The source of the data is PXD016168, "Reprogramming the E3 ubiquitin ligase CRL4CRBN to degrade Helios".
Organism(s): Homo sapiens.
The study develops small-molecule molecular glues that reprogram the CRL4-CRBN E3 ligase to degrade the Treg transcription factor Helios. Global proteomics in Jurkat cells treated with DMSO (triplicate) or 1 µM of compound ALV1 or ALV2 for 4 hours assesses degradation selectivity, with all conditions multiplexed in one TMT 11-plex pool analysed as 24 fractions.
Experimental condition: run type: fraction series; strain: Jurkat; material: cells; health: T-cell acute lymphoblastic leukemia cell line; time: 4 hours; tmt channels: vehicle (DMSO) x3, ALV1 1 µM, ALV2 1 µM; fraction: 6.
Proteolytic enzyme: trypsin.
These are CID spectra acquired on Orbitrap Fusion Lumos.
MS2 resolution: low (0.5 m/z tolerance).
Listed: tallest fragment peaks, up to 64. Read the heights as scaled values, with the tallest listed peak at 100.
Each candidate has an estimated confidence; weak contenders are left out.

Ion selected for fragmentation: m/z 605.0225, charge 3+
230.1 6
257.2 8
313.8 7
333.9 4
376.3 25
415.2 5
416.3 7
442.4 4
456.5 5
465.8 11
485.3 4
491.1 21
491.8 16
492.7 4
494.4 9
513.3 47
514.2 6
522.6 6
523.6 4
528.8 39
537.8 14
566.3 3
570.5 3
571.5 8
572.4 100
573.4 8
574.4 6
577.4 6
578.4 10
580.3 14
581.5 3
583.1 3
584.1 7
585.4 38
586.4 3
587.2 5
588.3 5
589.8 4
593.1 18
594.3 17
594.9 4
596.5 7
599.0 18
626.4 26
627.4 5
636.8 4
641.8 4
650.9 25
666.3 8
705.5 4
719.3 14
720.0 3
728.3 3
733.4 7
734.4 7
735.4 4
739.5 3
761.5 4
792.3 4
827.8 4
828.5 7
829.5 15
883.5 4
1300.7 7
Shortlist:
1) (+229.16)-IWHYTGSILHK(+229.16) | near certain
Modifications: a TMT 6/10/11-plex tag on the N-terminus and a TMT 6/10/11-plex tag on K11
Chemical formula: C81[13C]8H135N19[15N]2O19
Theoretical neutral mass: 1812.0452 Da
Explained intensity: 52%
Cleavages seen: 9 of 10
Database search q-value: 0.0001
Protein: Eukaryotic translation initiation factor 2A (EIF2A, Q9BY44)
Peak assignments: 257.2 y2^2, 313.8 y3^2, 333.9 b3^2, 376.3 y1, 415.2 b4^2, 442.4 y6^2, 465.8 b5^2, 491.1 y10^3, 494.4 b6^2, 513.3 y2, 514.2 y2 isotope, 528.8 b7-H2O^2, 537.8 b7^2, 585.4 b8-H2O^2, 599.0 parent-H2O^3, 626.4 y3, 627.4 y3 isotope, 650.9 b9^2, 666.3 b3, 719.3 b10^2, 739.5 y4, 829.5 b4, 883.5 y6, 1300.7 b9